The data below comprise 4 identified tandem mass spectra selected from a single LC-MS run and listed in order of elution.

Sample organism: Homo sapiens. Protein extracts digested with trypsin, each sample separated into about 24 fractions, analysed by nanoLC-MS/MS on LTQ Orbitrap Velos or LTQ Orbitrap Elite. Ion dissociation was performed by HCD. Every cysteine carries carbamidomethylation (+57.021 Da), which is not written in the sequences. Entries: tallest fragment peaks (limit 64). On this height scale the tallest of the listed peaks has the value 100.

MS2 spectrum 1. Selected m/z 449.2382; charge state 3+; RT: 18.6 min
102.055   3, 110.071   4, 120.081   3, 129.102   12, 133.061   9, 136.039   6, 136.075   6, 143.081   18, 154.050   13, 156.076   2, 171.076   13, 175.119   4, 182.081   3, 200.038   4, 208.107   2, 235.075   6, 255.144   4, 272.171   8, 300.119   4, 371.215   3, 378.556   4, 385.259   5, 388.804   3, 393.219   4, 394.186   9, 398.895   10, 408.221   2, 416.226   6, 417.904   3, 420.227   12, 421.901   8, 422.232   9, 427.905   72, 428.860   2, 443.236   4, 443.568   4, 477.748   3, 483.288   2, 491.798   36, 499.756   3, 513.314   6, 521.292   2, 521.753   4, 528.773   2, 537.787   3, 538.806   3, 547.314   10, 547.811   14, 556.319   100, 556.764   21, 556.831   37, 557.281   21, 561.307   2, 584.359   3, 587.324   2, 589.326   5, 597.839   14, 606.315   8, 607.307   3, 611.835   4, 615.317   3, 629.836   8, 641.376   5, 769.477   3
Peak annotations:
102.055: imm E
171.076: b2-CH4SO
175.119: y1
235.075: b2
255.144: y2-NH3
272.171: y2
300.119: b3-CH4SO
371.215: y10^3
385.259: y3
420.227: y11^3
427.905: parent-CH4SO^3
443.236: parent-H2O^3
443.568: parent-NH3^3
483.288: y9-NH3^2
491.798: y9^2
513.314: y4
528.773: b10-H2O^2
547.314: y10-H2O^2
547.811: y10-NH3^2
556.319: y10^2
584.359: y5
597.839: y11-CH4SO^2
629.836: y11^2
641.376: y6
769.477: y7
Best candidate: SM[Oxidation]EGRKGAQLPR, probability 99%
Matched intensity: 56%; Backbone bonds with an ion: 10 of 11; Protein: Phosphoenolpyruvate carboxykinase [GTP], mitochondrial (PCK2, Q16822); Precursor neutral mass: 1344.693 Da; Order not shown by the fragments: G4-R5

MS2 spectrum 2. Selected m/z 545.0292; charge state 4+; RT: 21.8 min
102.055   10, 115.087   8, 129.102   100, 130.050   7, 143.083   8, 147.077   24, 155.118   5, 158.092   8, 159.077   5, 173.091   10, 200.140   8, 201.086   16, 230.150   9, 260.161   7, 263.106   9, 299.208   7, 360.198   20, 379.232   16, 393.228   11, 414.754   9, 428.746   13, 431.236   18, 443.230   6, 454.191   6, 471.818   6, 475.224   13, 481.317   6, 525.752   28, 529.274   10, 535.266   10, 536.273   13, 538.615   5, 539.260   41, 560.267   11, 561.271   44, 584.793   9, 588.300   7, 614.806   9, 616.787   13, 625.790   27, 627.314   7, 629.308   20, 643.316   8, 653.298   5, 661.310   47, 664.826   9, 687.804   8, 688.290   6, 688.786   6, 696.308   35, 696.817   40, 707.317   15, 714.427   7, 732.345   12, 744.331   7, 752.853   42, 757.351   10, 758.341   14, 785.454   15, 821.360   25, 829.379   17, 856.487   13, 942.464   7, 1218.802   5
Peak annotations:
102.055: imm E
158.092: y1-NH3
200.140: b2
299.208: b3
360.198: y4
393.228: b8^2
428.746: b9^2
431.236: y5
443.230: y9-CH4SO^2
475.224: y9^2
525.752: y10^2
529.274: y11-CH4SO^2
561.271: y11^2
616.787: y12-H2O^2
625.790: y12^2
629.308: y13-CH4SO^2
643.316: y7-CH4SO
661.310: y13^2
664.826: y14-CH4SO^2
696.817: y14^2
707.317: y7
714.427: b7
732.345: y15^2
785.454: b8
821.360: y8
856.487: b9
Best candidate: KAVKSAEAAAEATKNM[Oxidation]EAGAGR, probability 99%
Matched intensity: 46%; Backbone bonds with an ion: 13 of 21; Protein: Triokinase/FMN cyclase (TKFC, Q3LXA3); Precursor neutral mass: 2176.088 Da; Order not shown by the fragments: K1-A2, K4-E7, M16-E17, G19-R22

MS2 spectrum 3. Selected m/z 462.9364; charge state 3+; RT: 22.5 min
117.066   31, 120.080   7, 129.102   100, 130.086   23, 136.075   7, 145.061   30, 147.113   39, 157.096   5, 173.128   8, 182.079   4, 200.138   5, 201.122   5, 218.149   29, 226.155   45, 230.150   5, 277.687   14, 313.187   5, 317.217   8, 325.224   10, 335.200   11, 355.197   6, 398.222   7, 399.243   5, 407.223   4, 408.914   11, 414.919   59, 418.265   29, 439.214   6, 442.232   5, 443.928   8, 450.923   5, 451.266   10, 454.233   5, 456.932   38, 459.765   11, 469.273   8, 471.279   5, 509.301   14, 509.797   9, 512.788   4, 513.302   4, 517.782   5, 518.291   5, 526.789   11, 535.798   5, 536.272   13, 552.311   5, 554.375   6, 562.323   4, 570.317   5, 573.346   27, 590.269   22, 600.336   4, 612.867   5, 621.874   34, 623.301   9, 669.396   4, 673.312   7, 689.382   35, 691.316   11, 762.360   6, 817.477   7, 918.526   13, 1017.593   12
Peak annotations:
117.066: a2
129.102: y1-H2O
130.086: y1-NH3
145.061: b2
147.113: y1
157.096: internal GV
200.138: y2-H2O
201.122: y2-NH3
218.149: y2
226.155: internal PK
230.150: internal TK
313.187: internal SPK
317.217: y3
325.224: internal PKV
398.222: b8-H2O^2
407.223: b8^2
414.919: y12^3
418.265: y4
443.928: y13^3
451.266: b5-H2O
456.932: parent-H2O^3
459.765: y9^2
469.273: b5
509.301: y10^2
526.789: b11-H2O^2
535.798: b11^2
552.311: b6-H2O
573.346: y11^2
612.867: y12-H2O^2
621.874: y12^2
669.396: internal PKVTKD
689.382: y7
817.477: y8
918.526: y9
1017.593: y10
Best candidate: GSPKVTKDGVTVAK, probability 99%
Matched intensity: 76%; Backbone bonds with an ion: 12 of 13; Protein: 60 kDa heat shock protein, mitochondrial (HSPD1, P10809); Precursor neutral mass: 1385.787 Da; Order not shown by the fragments: G9-V10

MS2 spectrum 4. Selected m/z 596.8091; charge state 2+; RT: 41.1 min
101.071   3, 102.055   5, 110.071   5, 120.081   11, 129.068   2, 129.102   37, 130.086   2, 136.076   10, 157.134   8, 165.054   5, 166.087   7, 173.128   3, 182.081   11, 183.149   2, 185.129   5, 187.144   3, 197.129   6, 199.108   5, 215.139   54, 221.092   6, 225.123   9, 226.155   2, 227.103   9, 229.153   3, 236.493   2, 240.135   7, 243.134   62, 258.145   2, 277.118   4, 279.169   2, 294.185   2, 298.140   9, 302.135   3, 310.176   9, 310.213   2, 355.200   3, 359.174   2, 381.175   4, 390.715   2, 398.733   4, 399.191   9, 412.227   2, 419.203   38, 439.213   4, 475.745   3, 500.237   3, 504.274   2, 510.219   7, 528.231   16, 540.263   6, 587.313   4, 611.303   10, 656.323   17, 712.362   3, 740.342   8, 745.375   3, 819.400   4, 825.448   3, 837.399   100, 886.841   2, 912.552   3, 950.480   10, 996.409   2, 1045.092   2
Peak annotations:
102.055: a1
136.076: imm Y
182.081: y1
199.108: internal PE-CO
215.139: a2
225.123: b2-H2O
227.103: internal PE
240.135: internal EK-H2O
243.134: b2
258.145: internal EK
298.140: internal PEA
302.135: internal EAT
310.176: y2
419.203: y7^2
475.745: y8^2
528.231: internal PEATE
540.263: y4
611.303: y5
656.323: internal PEATEK
740.342: y6
837.399: y7
950.480: y8
Best candidate: ELIPEATEKY, probability 99%
Matched intensity: 68%; Backbone bonds with an ion: 7 of 9; Protein: Liver carboxylesterase 1 (CES1, P23141); Precursor neutral mass: 1191.604 Da; Order not shown by the fragments: E1-L2, T7-E8